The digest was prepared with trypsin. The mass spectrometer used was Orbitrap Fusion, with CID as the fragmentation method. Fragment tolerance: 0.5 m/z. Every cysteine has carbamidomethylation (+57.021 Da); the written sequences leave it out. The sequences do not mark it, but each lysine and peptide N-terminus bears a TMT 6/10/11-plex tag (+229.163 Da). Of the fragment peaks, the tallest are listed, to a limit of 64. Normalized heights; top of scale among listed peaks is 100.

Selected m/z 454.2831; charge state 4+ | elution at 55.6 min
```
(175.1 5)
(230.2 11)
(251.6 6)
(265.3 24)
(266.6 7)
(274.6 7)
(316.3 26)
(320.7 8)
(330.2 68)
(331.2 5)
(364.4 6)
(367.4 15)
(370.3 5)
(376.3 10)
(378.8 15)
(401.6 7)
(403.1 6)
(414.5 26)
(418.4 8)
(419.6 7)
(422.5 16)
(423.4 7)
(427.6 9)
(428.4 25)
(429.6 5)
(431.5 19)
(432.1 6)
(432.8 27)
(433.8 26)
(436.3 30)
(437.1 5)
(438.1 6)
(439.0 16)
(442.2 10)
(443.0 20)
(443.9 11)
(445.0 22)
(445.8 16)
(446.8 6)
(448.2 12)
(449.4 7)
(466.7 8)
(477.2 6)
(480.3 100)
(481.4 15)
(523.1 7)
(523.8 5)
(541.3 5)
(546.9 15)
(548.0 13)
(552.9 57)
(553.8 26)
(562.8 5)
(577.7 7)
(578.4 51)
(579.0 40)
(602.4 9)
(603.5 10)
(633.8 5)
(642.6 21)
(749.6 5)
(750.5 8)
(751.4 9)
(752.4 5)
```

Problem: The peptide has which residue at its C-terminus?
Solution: K, lysine.

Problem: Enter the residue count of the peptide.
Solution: Residue count: 10.

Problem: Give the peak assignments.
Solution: 376.3: y1 +K, 367.4: y2(2+) +K, 578.4: y6(2+), 330.2: b4(2+), 378.8: b5(2+) +P, 428.4: b6(2+) +V, 541.3: b8(2+) +PE, 480.3: y4(2+) or b9(3+)

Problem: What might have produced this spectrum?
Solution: RGSEPVPEKK (near certain, 99%)

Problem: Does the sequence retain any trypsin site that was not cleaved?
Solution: Yes, 2: after R1 and K9.

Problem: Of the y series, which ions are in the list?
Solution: y1, y2 and y6.